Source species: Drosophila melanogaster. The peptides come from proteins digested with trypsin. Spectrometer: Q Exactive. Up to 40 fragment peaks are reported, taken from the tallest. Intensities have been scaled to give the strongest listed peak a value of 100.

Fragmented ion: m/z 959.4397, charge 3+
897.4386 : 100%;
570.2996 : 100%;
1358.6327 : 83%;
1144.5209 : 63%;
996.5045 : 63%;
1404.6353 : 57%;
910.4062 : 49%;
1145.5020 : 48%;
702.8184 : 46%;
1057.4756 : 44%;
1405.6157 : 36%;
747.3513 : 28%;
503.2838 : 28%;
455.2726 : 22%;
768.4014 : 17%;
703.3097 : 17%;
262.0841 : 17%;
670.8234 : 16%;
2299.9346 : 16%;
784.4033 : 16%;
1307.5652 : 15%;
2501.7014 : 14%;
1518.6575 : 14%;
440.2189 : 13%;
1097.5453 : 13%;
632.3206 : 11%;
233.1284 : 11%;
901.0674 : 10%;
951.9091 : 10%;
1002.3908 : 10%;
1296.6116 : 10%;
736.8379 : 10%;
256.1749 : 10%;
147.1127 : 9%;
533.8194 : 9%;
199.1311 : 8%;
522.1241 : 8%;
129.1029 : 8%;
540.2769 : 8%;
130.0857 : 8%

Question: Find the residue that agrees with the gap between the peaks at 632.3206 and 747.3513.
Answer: Observed difference: 115.0307. Matching residue: aspartate (D). Residue mass: 115.0269.

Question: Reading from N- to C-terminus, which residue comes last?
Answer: Residue: lysine (K).

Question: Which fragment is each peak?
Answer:
- y1 +K, 147.1127
- y4 +LQD, 503.2838
- y5 +E, 632.3206
- y6 +D, 747.3513
- y7 +Y, 910.4062
- y8 +F, 1057.4756
- y9 +S, 1144.5209
- y10 +Y, 1307.5652
- y11 +P, 1404.6353
- y11^2, 702.8184
- y12 +N, 1518.6575
- b2 +RV, 256.1749
- b4 +AQ, 455.2726
- b5 +D, 570.2996
- b7 +PT, 768.4014
- b8 +E, 897.4386
- b9 +V, 996.5045
- b10 +T, 1097.5453
- b12 +NM[Oxidation], 1358.6327
- b13^2 +N, 736.8379
- y1-H2O, 129.1029
- y1-NH3, 130.0857
- y19-NH3^2, 1145.5020
- b8-H2O^2, 440.2189
- b10-H2O^2, 540.2769
- b12-H2O^2, 670.8234
- internal NM[Oxidation], 262.0841

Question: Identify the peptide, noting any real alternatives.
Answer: RVAQDPTEVTNM[Oxidation]NPYSFYDELQDK - 99%

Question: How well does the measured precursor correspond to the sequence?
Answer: Calc. m/z 959.4396, error +0.1 ppm.

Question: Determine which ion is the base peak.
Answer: That's b8 at m/z 897.4386, in other words the first 8 residues (RVAQDPTE), charge 1+.

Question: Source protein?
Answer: Male fertility factor kl5 (kl-5, Q5LJN5), residues 1025 to 1048.

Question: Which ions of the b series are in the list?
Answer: b2, b4, b5, b7, b8, b9, b10, b12 and b13.